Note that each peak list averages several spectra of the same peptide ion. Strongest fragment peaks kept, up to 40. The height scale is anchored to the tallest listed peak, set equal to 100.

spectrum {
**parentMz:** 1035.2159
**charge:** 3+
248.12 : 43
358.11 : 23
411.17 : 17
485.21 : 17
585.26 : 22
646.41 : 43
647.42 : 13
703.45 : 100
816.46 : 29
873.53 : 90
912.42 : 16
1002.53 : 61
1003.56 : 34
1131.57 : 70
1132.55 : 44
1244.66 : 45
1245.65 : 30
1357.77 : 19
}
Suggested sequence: ITESLEGM(ox)EGVKDLEVLIEEGIGSVVLTK - 0.90
Mods: oxidation on M8; Molecular formula: C135H231N31O49S; Calculated monoisotopic mass: 3102.6258 Da; Explained intensity: 87%; Backbone bonds with an ion: 9 of 28; Order not shown by the fragments: I1-V16, S24-L27, T28-K29
Ions assigned: 248.12 (y2) | 646.41 (y6) | 647.42 (y6 M+1) | 703.45 (y7) | 816.46 (y8) | 873.53 (y9) | 1002.53 (y10) | 1003.56 (y10 M+1) | 1131.57 (y11) | 1132.55 (y11 M+1) | 1244.66 (y12) | 1245.65 (y12 M+1) | 1357.77 (y13)

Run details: The sample material stems from Zea mays. Ion dissociation was performed by HCD. Fragment m/z values are accurate only to about 0.5.